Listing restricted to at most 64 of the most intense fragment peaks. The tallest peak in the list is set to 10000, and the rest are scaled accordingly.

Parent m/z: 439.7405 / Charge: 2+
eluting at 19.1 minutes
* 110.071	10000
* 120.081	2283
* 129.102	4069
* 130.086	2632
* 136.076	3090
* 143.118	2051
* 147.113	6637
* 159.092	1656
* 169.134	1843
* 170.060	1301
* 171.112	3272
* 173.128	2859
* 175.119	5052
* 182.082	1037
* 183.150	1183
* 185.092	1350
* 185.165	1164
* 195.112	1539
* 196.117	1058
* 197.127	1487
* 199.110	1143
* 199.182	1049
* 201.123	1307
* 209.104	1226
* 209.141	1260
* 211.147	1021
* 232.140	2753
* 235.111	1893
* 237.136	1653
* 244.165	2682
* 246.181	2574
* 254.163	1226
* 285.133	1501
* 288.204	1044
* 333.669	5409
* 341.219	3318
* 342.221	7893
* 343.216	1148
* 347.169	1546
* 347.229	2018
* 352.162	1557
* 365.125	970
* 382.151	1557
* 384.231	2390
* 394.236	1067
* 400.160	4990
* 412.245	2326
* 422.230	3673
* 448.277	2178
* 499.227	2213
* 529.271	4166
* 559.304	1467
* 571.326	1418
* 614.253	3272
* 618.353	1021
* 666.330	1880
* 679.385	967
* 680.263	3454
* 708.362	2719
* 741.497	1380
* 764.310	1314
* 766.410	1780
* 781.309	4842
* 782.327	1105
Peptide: AVQEYLR
Probability: 0.80
Alternatives: other - 0.20
Fragment ions: y1 at 175.119, b2 at 171.112, imm(Y) at 136.076, y5 at 708.362, a2 at 143.118, y2 at 288.204

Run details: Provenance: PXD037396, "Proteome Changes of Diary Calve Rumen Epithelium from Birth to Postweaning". The origin of the sample is Bos taurus. Enzymatic digestion was performed using trypsin. The measurements used Q Exactive HF as the mass spectrometer and HCD for fragmentation.